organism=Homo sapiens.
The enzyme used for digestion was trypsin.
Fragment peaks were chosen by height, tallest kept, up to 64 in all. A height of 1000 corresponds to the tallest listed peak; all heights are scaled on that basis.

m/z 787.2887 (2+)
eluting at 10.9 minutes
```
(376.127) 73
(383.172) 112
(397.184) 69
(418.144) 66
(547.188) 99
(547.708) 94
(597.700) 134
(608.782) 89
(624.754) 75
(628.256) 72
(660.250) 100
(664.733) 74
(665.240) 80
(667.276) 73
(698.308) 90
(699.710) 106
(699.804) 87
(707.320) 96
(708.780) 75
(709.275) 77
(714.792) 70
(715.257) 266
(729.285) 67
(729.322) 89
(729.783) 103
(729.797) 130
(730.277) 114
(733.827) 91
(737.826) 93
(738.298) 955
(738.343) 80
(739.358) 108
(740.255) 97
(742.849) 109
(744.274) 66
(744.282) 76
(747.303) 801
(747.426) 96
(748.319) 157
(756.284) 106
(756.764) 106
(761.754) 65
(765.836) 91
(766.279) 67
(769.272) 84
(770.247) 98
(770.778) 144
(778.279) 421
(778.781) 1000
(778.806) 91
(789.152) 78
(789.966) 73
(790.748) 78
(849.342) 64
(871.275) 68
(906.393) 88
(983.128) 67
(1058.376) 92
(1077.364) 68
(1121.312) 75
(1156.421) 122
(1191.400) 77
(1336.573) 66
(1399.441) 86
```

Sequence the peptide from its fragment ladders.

Precursor (2+) at m/z 787.2887: neutral mass 1572.563 Da.

Series: y; read from: C-terminus; start: water plus a proton (19.018):
y 418.144: +399.126 = a gap that this step does not resolve
y 547.188: +129.044 = E
y 1077.364: +530.176 = a gap that this step does not resolve
y 1191.400: +114.036 = N
What remains between the final y ion and the whole peptide (MH+)? 382.17 = a gap that this step does not resolve

Start at 1.007 (a proton) and follow the b series from the N-terminus:
b 383.172: +382.165 = a gap that this step does not resolve
b 628.256: +245.084 = a gap that may be M + N (this step gives no order)
b 871.275: +243.019 = Y(+79.97)
b 1156.421: +285.146 = a gap that may be E + R, or V + W (this step gives no order)
b 1399.441: +243.020 = Y(+79.97)
Taking water and the last b ion from MH+ leaves 156.12 = R

Across the two ladders, b 628.256 to the complement of y 1077.364: 131.04 = M
Across the two ladders, b 871.275 to the complement of y 547.188: 156.11 = R

That gives [gap 382.165]NMY(+79.97)REY(+79.97)R; these steps do not settle the rest.

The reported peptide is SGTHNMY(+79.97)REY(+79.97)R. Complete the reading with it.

382.165 Da is SGTH, whose residues add up to 382.160.
The peptide's calculated mass is 1572.558 Da.

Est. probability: 0.99
Peaks accounted for: 418.144 -> y2, 547.188 -> y3, 1077.364 -> y6, 1191.400 -> y7, 664.733 -> y8++, 715.257 -> y9++, 383.172 -> b4, 628.256 -> b6, 871.275 -> b7, 1156.421 -> b9, 1399.441 -> b10, 738.298 -> precursor-H3PO4++, 778.279 -> precursor-H2O++, 778.781 -> precursor-NH3++, 665.240 -> y8++ 13C